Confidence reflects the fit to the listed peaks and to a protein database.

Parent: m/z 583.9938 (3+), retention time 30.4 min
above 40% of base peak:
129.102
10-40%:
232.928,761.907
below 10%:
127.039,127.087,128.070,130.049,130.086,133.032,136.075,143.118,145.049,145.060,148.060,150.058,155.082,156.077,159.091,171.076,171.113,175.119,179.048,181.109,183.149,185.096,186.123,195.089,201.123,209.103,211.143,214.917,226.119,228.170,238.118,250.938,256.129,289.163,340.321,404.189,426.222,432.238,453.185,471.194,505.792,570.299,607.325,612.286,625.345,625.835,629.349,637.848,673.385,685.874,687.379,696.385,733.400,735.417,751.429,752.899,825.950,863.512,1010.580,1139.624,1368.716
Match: VKGPTQEFKKRTTVM
Match confidence: 99%
Modifications: none | Elemental formula: C77H132N22O22S | Explained intensity: 24% | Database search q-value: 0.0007 | Protein match: Alpha-2-macroglobulin (A2M, P01023) | Species: Homo sapiens | Precursor neutral mass: 1748.960 Da | Order not shown by the fragments: T5-Q6, R11-T13
Peaks accounted for: 150.06 y1 | 211.14 b2-17 | 228.17 b2 | 238.12 int. GPT-18 | 256.13 int. GPT | 505.79 y8^2 | 607.33 y5 | 625.35 y10-18^2 | 625.84 y10-17^2 | 733.40 y12^2 | 735.42 y6 | 751.43 b13^2 | 752.90 y13-18^2 | 761.91 y13^2 | 825.95 y14^2 | 863.51 y7 | 1010.58 y8 | 1139.62 y9 | 1368.72 y11

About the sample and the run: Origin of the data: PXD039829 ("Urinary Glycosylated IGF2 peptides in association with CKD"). Sampled organism(s): Homo sapiens. Recorded for this sample: material: urine; method: CE-MS/MS, Orbitrap Velos, positive mode, HCD. Peptides analyzed as is, no protease digest.